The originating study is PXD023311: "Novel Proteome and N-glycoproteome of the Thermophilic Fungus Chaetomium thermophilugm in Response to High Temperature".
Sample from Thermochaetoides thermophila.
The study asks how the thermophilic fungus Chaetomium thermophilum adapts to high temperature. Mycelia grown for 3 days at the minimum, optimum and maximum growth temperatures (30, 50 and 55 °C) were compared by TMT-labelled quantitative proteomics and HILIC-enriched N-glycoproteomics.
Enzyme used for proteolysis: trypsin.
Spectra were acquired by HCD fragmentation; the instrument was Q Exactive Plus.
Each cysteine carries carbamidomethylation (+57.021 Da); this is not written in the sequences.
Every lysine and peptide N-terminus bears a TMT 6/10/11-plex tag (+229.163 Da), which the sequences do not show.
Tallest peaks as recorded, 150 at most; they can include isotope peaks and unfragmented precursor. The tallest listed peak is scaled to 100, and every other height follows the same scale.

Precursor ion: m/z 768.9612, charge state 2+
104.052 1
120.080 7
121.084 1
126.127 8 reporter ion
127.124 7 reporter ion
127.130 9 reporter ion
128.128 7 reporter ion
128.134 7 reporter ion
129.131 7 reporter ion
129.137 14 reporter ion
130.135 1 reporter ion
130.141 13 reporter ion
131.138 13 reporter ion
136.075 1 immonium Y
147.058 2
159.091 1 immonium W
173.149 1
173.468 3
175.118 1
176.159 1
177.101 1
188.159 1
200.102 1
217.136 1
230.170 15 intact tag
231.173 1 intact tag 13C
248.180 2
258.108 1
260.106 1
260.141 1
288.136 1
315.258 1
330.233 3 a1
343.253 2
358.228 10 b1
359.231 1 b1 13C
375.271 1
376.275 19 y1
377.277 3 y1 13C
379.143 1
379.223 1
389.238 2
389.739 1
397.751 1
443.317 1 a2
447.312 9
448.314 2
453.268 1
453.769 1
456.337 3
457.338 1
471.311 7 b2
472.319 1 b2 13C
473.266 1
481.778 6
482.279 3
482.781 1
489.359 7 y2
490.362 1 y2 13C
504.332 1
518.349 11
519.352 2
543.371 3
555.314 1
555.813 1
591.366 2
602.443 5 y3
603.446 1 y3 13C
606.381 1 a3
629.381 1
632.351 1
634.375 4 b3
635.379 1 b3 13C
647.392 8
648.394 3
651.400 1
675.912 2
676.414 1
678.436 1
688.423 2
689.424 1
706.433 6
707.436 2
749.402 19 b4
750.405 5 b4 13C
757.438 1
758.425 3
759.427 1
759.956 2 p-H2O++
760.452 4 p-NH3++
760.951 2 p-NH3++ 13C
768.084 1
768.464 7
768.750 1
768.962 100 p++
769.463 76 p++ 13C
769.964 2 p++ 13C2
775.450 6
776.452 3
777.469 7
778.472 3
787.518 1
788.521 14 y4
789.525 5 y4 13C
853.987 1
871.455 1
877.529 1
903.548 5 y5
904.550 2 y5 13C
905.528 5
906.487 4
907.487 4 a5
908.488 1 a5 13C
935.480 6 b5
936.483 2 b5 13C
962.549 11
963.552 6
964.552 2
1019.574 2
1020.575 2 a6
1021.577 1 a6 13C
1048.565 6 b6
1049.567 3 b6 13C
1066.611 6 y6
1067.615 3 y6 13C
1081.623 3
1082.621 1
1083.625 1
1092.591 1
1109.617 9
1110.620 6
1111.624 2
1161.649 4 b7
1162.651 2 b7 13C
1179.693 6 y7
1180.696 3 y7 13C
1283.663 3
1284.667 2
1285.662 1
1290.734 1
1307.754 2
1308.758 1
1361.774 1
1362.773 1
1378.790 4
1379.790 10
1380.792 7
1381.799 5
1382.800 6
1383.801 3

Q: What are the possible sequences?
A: QLYDWLLK
P(correct): 0.99
Not ruled out: none found

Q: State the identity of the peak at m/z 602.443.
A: m/z: 602.443 | Ion: y3 | Description: the last 3 residues (LLK), charge 1+